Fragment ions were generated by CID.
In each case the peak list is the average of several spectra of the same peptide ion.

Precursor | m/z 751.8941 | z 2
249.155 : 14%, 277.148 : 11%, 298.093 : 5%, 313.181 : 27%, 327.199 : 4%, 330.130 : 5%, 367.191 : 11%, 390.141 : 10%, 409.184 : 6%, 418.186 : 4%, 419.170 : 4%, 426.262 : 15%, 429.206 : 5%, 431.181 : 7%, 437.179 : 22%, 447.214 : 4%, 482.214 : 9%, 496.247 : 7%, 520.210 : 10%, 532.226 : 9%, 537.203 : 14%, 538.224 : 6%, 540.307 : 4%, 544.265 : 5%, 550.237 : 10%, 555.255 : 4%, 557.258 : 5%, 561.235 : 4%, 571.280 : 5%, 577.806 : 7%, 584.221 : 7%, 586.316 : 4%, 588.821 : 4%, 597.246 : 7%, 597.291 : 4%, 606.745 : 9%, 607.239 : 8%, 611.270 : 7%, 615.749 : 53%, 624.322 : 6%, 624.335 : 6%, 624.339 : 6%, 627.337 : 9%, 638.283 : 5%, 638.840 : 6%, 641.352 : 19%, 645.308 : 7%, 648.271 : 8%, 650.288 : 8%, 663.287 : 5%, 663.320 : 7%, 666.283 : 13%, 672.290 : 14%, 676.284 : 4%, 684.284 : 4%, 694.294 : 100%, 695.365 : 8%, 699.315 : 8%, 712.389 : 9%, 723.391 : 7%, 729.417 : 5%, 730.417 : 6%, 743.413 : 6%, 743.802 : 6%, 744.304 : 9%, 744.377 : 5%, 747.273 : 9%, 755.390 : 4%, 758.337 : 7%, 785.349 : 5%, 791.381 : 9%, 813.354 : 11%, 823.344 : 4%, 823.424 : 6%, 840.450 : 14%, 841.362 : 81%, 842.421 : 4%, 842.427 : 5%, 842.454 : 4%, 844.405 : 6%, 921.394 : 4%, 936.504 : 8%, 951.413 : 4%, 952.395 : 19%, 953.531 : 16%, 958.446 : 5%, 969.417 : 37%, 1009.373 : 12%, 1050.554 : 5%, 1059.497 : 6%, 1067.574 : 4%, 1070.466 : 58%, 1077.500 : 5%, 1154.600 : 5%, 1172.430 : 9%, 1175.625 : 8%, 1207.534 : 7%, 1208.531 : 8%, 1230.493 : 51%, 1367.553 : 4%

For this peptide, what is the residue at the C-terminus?
Residue: threonine (T).

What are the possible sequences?
- NVVLNTAQINSQTT [confident, 99%]

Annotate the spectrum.
b3 at 313.181 | y4-H2O at 418.186 | y4-NH3 at 419.170 | b4 at 426.262 | y5-H2O at 532.226 | b5 at 540.307 | y5 at 550.237 | b6-NH3 at 624.335 | b6 at 641.352 | y6-H2O at 645.308 | y6 at 663.320 | b7-NH3 at 695.365 | b7 at 712.389 | y7 at 791.381 | b8-NH3 at 823.424 | b8 at 840.450 | y8-H2O at 844.405 | b9-NH3 at 936.504 | b9 at 953.531 | b10-NH3 at 1050.554 | y10-H2O at 1059.497 | b10 at 1067.574 | y10 at 1077.500 | b11 at 1154.600

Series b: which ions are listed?
b3, b4, b5, b6, b7, b8, b9, b10 and b11.

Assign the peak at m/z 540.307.
m/z 540.307 is identified as b5, representing the first 5 residues (NVVLN), charge 1+.